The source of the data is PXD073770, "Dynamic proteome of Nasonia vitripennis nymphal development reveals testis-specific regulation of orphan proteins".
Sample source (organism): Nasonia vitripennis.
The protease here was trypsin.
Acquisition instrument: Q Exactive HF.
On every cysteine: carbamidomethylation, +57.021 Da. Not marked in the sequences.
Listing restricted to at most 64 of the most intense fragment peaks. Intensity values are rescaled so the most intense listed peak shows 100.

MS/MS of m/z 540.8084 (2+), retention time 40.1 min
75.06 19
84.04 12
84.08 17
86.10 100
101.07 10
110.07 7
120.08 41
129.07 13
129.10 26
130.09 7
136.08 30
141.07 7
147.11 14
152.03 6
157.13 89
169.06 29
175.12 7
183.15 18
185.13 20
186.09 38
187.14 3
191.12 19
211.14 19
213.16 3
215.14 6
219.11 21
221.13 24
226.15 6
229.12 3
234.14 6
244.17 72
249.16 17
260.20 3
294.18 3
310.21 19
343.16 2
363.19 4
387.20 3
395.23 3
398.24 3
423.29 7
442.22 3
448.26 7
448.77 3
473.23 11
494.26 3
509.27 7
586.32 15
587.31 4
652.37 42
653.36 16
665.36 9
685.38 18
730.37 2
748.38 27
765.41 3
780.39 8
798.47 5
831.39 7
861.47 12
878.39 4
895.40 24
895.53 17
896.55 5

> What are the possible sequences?
GQPLVLGGDPK 99%

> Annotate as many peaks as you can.
- imm(L/I), 86.10
- y2, 244.17
- b2, 186.09
- b2-NH3, 169.06
- y1-H2O, 129.10
- internal-PLV, 310.21
- y7, 685.38
- imm(K-NH3), 84.08
- y9, 895.53
- y6, 586.32
- y1, 147.11
- imm(Q-NH3), 84.04
- y5, 473.23
- imm(Q), 101.07
- y1-NH3, 130.09
- y9++, 448.26
- internal-PLVL, 423.29
- y2-H2O, 226.15
- y8, 798.47
- internal-LGGD, 343.16
Further peaks fit a co-eluting peptide: AIDDGVNTFK, 2+, precursor 540.27. Ions: b2 185.13, y2 294.18, y3 395.23, y4 509.27, y6 665.36, y7 780.39